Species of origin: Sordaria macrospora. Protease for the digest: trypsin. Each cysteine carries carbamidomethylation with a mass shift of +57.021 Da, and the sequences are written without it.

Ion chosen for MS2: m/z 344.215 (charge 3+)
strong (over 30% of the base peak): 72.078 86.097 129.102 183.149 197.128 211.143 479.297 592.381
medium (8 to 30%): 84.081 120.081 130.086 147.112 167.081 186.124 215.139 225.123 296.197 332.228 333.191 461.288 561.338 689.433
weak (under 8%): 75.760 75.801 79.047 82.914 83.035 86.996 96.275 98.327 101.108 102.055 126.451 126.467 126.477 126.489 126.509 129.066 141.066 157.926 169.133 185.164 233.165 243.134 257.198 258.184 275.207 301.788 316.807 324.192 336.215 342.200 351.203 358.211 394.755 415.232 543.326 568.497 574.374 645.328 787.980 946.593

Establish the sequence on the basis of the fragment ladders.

Taking the precursor at m/z 344.215 with its charge of 3+, we get a neutral mass of 1029.623 Da.

Start at 19.018 (water plus a proton) and follow the y series from the C-terminus:
y1 147.112: +128.094 = K
y2 275.207: +128.095 = K
y3 332.228: +57.021 = G
y4 479.297: +147.069 = F
y5 592.381: +113.084 = L/I
y6 689.433: +97.052 = P
Subtracting the last y ion from MH+: 341.20 = a gap, left open

b fragments, read from the N-terminus, starting with one proton (1.007):
b2 243.134: +242.127 = perhaps E + L/I, or K + N (order unknown)
b3 342.200: +99.066 = V

Partial sequence: <242.127>VPLFGKK. Each L may be isoleucine.

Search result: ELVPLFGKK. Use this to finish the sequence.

EL weighs 242.127, for the gap of 242.127.
Total: 1029.622 Da calculated, 1029.623 Da from the precursor.

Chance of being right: 0.99
Labelled peaks:
84.081: Imm-K-NH3
86.097: Imm-L/I
101.108: Imm-K
102.055: a(1)
120.081: Imm-F
129.102: y(1)-H2O
130.086: y(1)-NH3
147.112: y(1)
169.133: int. VP-CO
183.149: int. PL-CO
186.124: int. GK
197.128: int. VP
211.143: int. PL
215.139: a(2)
225.123: b(2)-H2O
243.134: b(2)
257.198: y(2)-H2O
258.184: y(2)-NH3
275.207: y(2)
324.192: b(3)-H2O
332.228: y(3)
333.191: int. FGK
342.200: b(3)
358.211: int. PLF
394.755: y(7)^2
415.232: int. PLFG
461.288: y(4)-H2O
479.297: y(4)
543.326: int. PLFGK
592.381: y(5)
689.433: y(6)